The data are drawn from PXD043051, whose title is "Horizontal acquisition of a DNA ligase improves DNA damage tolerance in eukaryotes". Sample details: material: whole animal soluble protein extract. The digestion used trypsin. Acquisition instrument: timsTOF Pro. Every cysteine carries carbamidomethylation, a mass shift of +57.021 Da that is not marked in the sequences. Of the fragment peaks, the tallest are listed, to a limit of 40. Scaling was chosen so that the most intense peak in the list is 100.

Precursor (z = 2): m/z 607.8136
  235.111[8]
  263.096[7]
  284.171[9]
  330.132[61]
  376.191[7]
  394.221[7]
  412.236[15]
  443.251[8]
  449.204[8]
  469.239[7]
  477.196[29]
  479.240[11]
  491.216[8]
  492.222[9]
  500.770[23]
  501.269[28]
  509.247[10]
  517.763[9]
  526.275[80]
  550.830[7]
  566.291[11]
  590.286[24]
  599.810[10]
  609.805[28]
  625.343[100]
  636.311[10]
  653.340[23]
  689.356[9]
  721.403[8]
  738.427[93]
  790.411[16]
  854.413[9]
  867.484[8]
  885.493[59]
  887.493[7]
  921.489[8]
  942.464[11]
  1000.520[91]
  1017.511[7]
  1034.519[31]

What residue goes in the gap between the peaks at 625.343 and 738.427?
The gap amounts to 113.084; the matching residue is leucine or isoleucine (L/I) at residue mass 113.084.

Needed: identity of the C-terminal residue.
The residue is lysine (K).

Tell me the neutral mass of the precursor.
It comes to 1213.613 Da, via (m/z − 1.00728) × 2.

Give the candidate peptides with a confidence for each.
DVDFLVNQHK (99%)

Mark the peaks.
ion	m/z
y2	284.171
b3	330.132
y3-H2O	394.221
y3	412.236
y7²⁺	443.251
a4	449.204
b4	477.196
int(VNQH)	479.240
y8²⁺	500.770
y8²⁺ M+1	501.269
y4-NH3	509.247
y4	526.275
b5	590.286
y5	625.343
b6	689.356
y6-NH3	721.403
y6	738.427
y7	885.493
y8	1000.520

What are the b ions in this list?
b3, b4, b5 and b6.